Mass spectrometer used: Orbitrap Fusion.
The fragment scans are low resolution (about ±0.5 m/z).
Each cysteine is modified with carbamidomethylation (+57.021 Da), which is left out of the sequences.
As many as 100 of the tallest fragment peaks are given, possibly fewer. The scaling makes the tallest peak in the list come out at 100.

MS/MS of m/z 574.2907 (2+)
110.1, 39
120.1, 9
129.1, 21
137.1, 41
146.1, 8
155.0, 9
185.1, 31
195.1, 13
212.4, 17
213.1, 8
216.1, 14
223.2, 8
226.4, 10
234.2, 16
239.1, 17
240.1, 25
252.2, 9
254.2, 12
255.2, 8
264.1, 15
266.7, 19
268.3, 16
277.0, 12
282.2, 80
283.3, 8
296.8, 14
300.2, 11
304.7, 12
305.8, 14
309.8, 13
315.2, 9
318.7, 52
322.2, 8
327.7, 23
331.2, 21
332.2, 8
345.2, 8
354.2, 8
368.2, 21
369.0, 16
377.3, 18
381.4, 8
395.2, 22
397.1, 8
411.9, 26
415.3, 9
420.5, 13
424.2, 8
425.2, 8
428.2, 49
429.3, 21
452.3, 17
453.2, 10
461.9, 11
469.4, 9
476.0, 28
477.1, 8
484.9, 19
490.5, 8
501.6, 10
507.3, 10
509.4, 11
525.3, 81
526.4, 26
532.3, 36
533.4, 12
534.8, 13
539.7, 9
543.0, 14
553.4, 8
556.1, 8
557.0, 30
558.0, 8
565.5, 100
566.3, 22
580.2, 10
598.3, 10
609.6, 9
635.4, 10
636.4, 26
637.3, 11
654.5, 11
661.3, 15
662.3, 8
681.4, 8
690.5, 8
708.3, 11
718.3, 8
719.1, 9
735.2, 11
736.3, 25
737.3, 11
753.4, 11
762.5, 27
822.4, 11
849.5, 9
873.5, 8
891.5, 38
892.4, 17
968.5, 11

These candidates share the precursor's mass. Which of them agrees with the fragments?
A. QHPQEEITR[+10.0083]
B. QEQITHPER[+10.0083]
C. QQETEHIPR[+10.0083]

Answer: C

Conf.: 99%
Explained peaks:
565.5	prec-H2O^2
282.2	y2
110.1	H immonium
891.5	y7
532.3	y4
185.1	y1
762.5	y6
736.3	b6-NH3
240.1	b2-NH3
395.2	y3
368.2	b3-H2O
377.3	y3-H2O or b6^2
239.1	b2-H2O
892.4	y7 isotope
661.3	y5
533.4	y4 isotope
753.4	b6
737.3	b6-NH3 isotope
598.3	b5-H2O
662.3	y5 isotope
322.2	y5-H2O^2
873.5	y7-H2O